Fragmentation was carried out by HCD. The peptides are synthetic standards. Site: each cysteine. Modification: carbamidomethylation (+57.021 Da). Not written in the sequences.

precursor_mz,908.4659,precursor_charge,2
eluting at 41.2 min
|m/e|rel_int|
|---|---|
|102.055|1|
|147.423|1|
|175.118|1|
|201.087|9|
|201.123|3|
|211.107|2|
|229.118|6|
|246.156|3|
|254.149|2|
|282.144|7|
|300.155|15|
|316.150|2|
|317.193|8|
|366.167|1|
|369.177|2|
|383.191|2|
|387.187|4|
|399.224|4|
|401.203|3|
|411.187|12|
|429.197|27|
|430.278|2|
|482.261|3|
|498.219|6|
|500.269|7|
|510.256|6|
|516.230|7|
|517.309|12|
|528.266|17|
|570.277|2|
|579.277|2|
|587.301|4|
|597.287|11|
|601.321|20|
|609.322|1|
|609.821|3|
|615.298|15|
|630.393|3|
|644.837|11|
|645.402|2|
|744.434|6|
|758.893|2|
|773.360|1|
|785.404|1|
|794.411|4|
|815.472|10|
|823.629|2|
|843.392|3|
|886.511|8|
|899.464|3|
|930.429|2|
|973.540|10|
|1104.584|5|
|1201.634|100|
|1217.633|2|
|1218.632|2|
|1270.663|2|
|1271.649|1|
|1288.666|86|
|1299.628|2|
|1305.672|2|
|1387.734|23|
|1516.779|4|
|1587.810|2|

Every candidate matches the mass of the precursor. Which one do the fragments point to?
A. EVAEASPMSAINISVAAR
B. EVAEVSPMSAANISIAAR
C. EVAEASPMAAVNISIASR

B = EVAEVSPMSAANISIAAR.

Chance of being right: 0.99
Ions assigned:
a1	102.055
y1	175.118
internal AE	201.087
a2	201.123
b2-18	211.107
b2	229.118
y2	246.156
b3-18	282.144
b3	300.155
internal EVS	316.150
y3	317.193
internal AEVS	387.187
internal VAEV	399.224
a4	401.203
b4-18	411.187
b4	429.197
y4	430.278
a5	500.269
b5-18	510.256
y5	517.309
b5	528.266
a6	587.301
b6-18	597.287
y12^2	601.321
b6	615.298
y6	630.393
y13^2	644.837
y7	744.434
y15^2	758.893
y16-18^2	785.404
y16^2	794.411
y8	815.472
b8	843.392
y9	886.511
precursor-18^2	899.464
b9	930.429
y10	973.540
y11	1104.584
y12	1201.634
y13-18	1270.663
y13-17	1271.649
y13	1288.666
b13	1299.628
y14	1387.734
y15	1516.779
y16	1587.810